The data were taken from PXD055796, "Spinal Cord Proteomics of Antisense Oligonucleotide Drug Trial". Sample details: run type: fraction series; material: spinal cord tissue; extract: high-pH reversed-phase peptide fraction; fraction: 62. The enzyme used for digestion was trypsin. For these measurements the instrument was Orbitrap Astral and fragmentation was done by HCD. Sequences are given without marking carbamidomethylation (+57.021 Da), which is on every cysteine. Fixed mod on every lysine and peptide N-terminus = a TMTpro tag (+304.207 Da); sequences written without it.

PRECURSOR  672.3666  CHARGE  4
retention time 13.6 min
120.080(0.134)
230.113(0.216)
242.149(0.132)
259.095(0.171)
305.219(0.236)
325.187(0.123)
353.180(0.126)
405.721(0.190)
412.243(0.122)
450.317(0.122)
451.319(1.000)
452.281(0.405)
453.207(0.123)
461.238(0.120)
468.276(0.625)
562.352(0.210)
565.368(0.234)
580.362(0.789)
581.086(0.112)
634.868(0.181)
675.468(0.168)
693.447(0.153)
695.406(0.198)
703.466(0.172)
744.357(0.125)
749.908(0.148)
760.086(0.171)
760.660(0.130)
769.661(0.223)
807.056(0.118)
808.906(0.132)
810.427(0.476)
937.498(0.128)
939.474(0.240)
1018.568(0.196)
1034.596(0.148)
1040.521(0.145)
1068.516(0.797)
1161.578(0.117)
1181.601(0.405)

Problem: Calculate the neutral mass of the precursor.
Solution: 2685.437 Da, obtained as 4 × (m/z − 1.00728).

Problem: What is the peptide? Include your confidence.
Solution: YLNDEELITQQLNDLEK (confidence 0.99)

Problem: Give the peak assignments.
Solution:
internal TQ	230.113
internal QL	242.149
y1	451.319
b1	468.276
y2-H2O	562.352
y2	580.362
y3	693.447
b3	695.406
b4	810.427
b5	939.474
y6-NH3	1018.568
a6	1040.521
b6	1068.516
b7	1181.601

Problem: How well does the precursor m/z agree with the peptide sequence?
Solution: That is an error of +0.5 ppm, since the calculated m/z is 672.3662.

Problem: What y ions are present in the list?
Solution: y1, y2 and y3.